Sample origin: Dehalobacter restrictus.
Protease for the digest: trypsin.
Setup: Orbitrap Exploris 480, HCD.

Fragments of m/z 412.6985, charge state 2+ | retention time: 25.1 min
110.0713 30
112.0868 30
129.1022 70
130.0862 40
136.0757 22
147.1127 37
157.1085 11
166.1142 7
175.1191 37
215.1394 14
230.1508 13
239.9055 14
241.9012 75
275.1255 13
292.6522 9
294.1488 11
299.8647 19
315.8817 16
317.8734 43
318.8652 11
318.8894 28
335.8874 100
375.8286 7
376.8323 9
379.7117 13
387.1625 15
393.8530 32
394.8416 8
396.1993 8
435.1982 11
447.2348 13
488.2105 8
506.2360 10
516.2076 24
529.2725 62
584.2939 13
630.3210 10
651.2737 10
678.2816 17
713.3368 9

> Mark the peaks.
m/z 147.1127: y1 +K
m/z 435.1982: b3 +RYD
m/z 506.2360: b4 +A
m/z 678.2816: b6 +GD
m/z 129.1022: y1-H2O
m/z 130.0862: y1-NH3
m/z 651.2737: y6-NH3
m/z 112.0868: immonium R-NH3
m/z 136.0757: immonium Y

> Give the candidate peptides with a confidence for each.
RYDAGDK
ID confidence: good, 85%

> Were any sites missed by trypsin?
Total missed: 1 (after R1).

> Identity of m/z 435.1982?
m/z 435.1982 is b3: the first 3 residues (RYD), charge 1+.

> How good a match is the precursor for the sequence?
The calculated value is m/z 412.6985, and the resulting error is 0.0 ppm.

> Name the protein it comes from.
UTP--glucose-1-phosphate uridylyltransferase (galU, A0A857DJY5), residues 251 to 257.